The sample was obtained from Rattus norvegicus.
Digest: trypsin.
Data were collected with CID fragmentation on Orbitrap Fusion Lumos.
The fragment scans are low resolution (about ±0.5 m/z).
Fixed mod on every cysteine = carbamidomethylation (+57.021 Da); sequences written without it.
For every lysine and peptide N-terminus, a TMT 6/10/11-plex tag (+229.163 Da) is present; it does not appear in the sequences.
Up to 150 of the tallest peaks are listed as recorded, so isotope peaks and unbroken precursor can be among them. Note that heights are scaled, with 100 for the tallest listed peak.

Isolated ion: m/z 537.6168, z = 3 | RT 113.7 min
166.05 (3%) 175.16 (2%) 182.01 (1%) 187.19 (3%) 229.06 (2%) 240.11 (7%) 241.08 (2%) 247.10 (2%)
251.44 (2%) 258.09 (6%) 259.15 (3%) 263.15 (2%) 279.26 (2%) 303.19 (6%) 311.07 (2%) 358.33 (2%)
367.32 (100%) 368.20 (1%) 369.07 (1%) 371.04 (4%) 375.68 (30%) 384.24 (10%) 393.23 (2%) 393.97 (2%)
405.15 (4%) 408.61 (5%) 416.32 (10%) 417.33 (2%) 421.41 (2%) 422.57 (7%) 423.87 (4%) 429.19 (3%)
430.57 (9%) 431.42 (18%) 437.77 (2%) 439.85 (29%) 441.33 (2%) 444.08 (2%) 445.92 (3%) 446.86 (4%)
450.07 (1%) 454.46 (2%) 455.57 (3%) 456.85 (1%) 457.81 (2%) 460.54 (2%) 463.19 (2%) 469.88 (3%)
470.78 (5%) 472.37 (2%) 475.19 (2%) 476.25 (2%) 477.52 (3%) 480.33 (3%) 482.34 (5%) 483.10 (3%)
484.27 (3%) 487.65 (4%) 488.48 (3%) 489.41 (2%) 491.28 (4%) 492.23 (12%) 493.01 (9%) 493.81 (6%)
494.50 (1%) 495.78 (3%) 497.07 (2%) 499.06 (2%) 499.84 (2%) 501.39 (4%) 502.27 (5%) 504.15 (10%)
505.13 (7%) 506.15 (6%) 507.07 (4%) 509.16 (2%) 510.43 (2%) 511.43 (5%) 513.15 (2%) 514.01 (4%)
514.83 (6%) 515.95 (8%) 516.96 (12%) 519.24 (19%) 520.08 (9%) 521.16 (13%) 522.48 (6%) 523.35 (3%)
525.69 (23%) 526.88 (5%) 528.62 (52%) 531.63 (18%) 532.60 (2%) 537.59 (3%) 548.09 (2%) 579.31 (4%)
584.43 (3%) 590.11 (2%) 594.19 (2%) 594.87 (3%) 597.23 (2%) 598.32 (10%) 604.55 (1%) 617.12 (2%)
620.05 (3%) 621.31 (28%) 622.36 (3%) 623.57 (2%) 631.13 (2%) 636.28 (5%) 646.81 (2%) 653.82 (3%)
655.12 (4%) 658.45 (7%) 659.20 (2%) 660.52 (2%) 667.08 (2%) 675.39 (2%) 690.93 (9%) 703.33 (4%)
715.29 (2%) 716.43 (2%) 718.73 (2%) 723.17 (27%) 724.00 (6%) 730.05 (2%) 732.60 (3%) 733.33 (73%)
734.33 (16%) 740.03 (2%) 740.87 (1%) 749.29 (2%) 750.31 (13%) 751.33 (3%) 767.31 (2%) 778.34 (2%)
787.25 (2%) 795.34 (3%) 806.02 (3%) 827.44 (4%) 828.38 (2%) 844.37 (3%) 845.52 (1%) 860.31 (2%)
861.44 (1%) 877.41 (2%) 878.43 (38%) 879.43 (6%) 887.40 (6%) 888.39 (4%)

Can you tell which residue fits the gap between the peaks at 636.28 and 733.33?
Observed difference: 97.05. Matching residue: proline (P). Residue mass: 97.05.

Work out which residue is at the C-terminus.
That is arginine (R).

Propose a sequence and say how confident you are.
YVEEQPGYLQR
How sure: 99%
Runners-up: n/a

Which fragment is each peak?
ion	m/z
y1+	175.16
y2+	303.19
y6++	367.32
b4++	375.68
b1+	393.23
y3+	416.32
y3+ isotope	417.33
y7++	431.42
b5++	439.85
b2+	492.23
b7++	516.96
precursor-H2O+++	531.63
y4+	579.31
b8++	598.32
b3+	621.31
b3+ isotope	622.36
y5+	636.28
y6+	733.33
y6+ isotope	734.33
b4+	750.31
b4+ isotope	751.33
b5+	878.43
b5+ isotope	879.43

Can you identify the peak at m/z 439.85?
m/z 439.85 is identified as b5++, representing the first 5 residues (YVEEQ), charge 2+.